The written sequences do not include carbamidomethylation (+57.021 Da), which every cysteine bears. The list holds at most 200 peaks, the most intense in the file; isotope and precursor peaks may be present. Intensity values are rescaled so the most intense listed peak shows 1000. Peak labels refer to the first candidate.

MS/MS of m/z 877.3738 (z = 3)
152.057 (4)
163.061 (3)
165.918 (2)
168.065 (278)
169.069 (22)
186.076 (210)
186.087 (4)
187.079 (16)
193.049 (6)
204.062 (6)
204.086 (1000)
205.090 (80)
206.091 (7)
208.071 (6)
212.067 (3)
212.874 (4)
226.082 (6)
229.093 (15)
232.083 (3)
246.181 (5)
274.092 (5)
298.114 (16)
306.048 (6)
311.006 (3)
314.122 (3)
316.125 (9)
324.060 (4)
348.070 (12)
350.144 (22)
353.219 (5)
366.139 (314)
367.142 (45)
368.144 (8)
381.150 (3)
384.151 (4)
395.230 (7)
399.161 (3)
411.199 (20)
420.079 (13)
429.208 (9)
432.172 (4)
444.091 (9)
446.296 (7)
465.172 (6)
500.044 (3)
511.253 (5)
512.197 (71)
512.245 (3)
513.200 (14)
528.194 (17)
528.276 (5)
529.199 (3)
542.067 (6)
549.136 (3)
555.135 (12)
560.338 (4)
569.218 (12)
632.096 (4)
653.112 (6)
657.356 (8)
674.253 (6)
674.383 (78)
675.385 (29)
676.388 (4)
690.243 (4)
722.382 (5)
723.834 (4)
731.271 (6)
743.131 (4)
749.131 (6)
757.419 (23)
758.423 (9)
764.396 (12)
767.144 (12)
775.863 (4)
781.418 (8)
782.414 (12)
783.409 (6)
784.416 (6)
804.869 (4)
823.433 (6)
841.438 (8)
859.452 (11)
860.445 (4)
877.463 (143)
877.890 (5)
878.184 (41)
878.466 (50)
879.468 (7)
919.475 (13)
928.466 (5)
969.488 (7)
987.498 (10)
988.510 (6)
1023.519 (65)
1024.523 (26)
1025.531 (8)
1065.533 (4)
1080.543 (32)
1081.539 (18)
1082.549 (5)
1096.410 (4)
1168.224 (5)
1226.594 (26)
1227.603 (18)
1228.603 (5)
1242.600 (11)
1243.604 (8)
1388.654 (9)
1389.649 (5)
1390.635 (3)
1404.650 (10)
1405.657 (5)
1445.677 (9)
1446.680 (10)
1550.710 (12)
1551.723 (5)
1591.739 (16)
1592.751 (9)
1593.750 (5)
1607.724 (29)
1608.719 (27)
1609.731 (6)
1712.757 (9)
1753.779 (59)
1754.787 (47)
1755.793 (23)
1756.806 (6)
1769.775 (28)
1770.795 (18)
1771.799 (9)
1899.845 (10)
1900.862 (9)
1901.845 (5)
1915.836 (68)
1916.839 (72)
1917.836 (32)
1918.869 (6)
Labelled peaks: nothing assigned
ID: none found

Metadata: Protease for the digest: trypsin. Which fragmentation method? HCD.